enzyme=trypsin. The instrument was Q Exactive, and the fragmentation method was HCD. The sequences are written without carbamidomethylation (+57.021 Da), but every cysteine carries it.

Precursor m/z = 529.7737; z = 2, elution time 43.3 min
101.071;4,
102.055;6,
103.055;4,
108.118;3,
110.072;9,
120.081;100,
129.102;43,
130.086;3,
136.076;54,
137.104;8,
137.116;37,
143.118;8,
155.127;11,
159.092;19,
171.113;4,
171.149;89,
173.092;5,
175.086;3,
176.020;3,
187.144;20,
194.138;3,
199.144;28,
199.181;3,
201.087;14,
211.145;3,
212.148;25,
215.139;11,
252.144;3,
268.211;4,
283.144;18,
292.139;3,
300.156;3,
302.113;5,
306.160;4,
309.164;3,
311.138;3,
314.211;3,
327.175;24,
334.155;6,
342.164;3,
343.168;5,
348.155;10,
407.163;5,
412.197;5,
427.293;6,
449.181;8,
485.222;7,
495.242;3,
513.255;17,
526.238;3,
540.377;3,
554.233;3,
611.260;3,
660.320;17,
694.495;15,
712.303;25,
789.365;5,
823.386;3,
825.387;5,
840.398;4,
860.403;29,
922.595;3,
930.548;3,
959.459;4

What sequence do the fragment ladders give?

For precursor m/z 529.7737 and charge 2+: neutral mass 1057.533 Da.

Series: y; read from: C-terminus; start: water plus a proton (19.018):
y1 155.127: +136.109 = K(+8.01)
y2 212.148: +57.021 = G
y3 327.175: +115.027 = D
y4 513.255: +186.080 = W
y5 660.320: +147.065 = F
y6 789.365: +129.045 = E
y7 860.403: +71.038 = A
Interval from the last y ion to the full peptide (MH+): 198.14 = tentatively V + V

Reading, N- to C-terminus: <gap 198.14>AEFWDGK(+8.01) (unresolved stretches are given as masses).

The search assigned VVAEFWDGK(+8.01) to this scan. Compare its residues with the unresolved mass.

198.14 = VV (calculated 198.137)
Total: 1057.532 Da calculated, 1057.533 Da from the precursor.

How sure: 0.99
Assigned peaks: 102.055 = E immonium | 120.081 = F immonium | 137.116 = y1-H2O | 143.118 = internal VA-CO | 155.127 = y1 | 159.092 = W immonium | 171.113 = internal VA | 171.149 = a2 | 173.092 = internal AE-CO | 194.138 = y2-H2O | 199.144 = b2 | 201.087 = internal AE | 212.148 = y2 | 300.156 = internal VAE | 302.113 = internal WD | 306.160 = internal FW-CO | 309.164 = y3-H2O | 327.175 = y3 | 334.155 = internal FW | 348.155 = internal AEF | 449.181 = internal FWD | 495.242 = y4-H2O | 513.255 = y4 | 660.320 = y5 | 789.365 = y6 | 860.403 = y7